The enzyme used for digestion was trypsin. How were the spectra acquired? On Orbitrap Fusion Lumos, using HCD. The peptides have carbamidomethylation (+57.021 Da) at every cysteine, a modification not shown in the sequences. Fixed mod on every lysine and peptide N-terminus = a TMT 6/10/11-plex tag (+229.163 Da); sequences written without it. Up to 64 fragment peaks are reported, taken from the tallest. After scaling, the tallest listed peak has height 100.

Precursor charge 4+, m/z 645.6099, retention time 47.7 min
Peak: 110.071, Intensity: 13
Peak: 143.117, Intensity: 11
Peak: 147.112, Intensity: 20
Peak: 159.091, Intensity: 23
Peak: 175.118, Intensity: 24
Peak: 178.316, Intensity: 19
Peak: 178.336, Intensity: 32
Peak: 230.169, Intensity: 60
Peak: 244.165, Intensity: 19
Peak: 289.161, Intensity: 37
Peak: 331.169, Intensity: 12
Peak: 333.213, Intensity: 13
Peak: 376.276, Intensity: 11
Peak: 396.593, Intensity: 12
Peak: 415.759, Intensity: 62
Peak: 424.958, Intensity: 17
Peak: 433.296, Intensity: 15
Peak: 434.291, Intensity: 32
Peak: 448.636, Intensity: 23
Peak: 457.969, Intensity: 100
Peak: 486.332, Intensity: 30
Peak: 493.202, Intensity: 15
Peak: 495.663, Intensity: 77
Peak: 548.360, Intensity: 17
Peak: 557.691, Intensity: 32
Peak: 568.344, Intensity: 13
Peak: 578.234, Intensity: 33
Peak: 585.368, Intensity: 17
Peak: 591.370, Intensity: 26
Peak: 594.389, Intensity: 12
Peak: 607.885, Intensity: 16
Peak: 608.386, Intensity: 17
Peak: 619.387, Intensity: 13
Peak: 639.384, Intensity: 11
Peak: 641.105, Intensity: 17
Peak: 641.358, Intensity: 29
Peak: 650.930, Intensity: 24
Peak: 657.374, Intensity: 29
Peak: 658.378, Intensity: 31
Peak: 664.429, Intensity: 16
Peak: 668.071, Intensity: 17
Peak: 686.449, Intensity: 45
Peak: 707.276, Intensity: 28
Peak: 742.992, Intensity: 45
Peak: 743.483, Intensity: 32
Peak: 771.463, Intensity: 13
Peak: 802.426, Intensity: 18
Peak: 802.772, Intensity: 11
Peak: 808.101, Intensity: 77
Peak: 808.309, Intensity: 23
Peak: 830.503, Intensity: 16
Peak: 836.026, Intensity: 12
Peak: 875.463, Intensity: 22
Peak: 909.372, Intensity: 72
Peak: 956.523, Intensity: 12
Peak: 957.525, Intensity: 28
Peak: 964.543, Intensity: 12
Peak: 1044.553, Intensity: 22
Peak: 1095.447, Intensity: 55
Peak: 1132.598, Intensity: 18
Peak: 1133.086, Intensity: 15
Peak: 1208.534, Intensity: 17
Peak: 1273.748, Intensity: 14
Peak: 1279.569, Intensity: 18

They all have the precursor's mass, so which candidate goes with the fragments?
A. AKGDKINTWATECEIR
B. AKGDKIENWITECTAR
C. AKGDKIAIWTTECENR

The answer is C.

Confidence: 0.99
Annotation:
  175.118 y1
  289.161 y2
  578.234 y4
  707.276 y5
  909.372 y7
  1095.447 y8
  1208.534 y9
  1279.569 y10
  875.463 y12^2+
  830.503 b4
  415.759 b4^2+
  594.389 b5^2+
  396.593 b5^3+
  650.930 b6^2+
  434.291 b6^3+
  686.449 b7^2+
  457.969 b7^3+
  742.992 b8^2+
  495.663 b8^3+
  836.026 b9^2+
  557.691 b9^3+
  591.370 b10^3+
  668.071 b12^3+
  641.105 precursor-H2O^4+
  641.358 precursor-NH3^4+
  159.091 imm W
  230.169 cleaved tag